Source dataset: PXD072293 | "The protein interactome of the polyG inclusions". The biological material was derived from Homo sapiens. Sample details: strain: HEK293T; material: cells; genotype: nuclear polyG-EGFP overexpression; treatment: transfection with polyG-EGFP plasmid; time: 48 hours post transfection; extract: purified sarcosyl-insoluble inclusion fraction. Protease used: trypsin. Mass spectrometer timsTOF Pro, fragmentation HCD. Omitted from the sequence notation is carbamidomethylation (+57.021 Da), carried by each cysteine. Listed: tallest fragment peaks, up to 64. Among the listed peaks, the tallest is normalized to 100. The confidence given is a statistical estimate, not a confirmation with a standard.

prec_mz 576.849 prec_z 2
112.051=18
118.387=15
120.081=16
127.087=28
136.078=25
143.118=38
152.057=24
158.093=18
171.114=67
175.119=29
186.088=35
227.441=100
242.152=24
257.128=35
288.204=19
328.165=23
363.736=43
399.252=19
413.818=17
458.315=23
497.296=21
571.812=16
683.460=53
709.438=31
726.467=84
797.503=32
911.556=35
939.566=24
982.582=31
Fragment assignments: 175.119 -> y1 +R | 288.204 -> y2 +L | 458.315 -> y4 +GI | 726.467 -> y6 +PK[Carbamyl] | 363.736 -> y6^2 | 797.503 -> y7 +A | 399.252 -> y7^2 | 911.556 -> y8 +N | 982.582 -> y9 +A | 171.114 -> b2 +VA | 242.152 -> b3 +A | 158.093 -> y1-NH3 | 709.438 -> y6-NH3 | 143.118 -> a2 | 186.088 -> internal AN | 257.128 -> internal AAN | 328.165 -> internal AANA
Sequence: VAANAPK[Carbamyl]GILR, probability 0.90
PTMs: carbamylation on K7 | Monoisotopic mass: 1151.6775 Da | Explained intensity: 62% | Bond coverage: 7 of 10 | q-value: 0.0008 | Taxon: Homo sapiens | Measured neutral mass: 1151.683 Da | Residues whose order the peaks leave open: V1-A2, P6-K7, G8-I9